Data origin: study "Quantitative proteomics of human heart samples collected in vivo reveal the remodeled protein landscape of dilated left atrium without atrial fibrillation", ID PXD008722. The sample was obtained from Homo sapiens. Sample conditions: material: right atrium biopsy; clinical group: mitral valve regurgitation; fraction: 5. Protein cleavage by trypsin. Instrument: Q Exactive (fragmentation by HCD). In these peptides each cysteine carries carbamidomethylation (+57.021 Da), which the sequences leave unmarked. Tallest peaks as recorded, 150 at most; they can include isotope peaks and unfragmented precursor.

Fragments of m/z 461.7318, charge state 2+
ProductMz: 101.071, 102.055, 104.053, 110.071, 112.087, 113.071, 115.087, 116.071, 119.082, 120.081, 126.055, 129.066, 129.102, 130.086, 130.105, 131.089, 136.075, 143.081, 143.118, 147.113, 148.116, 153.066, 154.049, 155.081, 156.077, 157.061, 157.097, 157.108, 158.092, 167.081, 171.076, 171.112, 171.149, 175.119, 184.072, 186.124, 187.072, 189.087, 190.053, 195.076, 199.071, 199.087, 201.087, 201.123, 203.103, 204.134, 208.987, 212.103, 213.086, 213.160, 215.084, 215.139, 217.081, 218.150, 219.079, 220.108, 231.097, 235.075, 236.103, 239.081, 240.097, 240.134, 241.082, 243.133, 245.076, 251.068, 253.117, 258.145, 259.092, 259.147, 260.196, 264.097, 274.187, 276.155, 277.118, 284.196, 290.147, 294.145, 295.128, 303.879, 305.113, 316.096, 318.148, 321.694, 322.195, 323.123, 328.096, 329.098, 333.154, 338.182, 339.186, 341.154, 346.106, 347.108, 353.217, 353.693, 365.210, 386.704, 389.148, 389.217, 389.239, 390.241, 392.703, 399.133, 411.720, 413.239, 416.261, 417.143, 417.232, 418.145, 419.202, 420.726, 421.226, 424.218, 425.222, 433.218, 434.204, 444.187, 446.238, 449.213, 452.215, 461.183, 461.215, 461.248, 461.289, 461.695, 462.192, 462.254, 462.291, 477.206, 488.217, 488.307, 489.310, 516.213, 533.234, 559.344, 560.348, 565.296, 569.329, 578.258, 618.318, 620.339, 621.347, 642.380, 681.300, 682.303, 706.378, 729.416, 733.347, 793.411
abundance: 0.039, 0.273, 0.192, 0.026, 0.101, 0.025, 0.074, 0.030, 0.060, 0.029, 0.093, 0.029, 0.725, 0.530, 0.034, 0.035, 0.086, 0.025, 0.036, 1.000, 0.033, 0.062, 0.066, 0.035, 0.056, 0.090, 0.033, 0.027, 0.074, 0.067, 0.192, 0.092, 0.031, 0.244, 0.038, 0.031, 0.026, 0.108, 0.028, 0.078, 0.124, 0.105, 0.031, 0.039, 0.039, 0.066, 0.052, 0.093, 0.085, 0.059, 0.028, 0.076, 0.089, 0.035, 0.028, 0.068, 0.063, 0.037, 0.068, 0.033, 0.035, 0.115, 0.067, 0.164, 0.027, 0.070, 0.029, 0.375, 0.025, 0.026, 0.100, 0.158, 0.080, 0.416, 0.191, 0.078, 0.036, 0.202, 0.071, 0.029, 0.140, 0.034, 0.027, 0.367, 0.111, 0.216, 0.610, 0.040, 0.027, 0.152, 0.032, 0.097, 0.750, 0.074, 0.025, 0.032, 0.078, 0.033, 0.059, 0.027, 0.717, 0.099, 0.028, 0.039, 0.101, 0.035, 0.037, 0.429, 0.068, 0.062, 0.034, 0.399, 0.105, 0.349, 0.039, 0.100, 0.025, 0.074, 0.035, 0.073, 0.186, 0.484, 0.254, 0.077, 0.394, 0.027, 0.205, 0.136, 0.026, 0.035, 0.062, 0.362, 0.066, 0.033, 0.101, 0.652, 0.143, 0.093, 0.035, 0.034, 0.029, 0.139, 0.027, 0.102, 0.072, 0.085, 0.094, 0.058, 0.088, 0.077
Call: ESM[Oxidation]AVLEK - high, 99%
Modified residues: oxidation on M3
Calculated mass: 921.4477 Da
Precursor mass error: +1.4 ppm
Bond coverage: 7 of 7
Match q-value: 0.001
Protein match: Calcium-binding protein 39 (CAB39, Q9Y376)
Protein positions: 21-28
Protein's organism: Homo sapiens
Order taken from the database: none
Assignments:
  147.11 y1
  276.16 y2
  389.24 y3
  488.31 y4
  559.34 y5
  706.38 y6
  353.69 y6++
  793.41 y7
  217.08 b2
  129.10 y1-H2O
  130.09 y1-NH3
  258.15 y2-H2O
  642.38 y6-CH4SO
  321.69 y6-CH4SO++
  729.42 y7-CH4SO
  199.07 b2-H2O
  346.11 b3-H2O
  417.14 b4-H2O
  516.21 b5-H2O
  102.06 a1
  189.09 a2
  143.12 internal-AV-CO
  171.11 internal-AV
  213.16 internal-VL
  215.14 internal-LE-CO
  219.08 internal-M[Oxidation]A
  235.08 internal-SM[Oxidation]
  243.13 internal-LE
  284.20 internal-AVL
  318.15 internal-M[Oxidation]AV
  413.24 internal-AVLE
  104.05 imm. M
  130.11 y1-H2O 13C
  131.09 y1-NH3 13C
  148.12 y1 13C
  259.15 y2-H2O 13C
  322.20 y6-CH4SO++ 13C
  347.11 b3-H2O 13C
  390.24 y3 13C
  418.15 b4-H2O 13C
  489.31 y4 13C
  560.35 y5 13C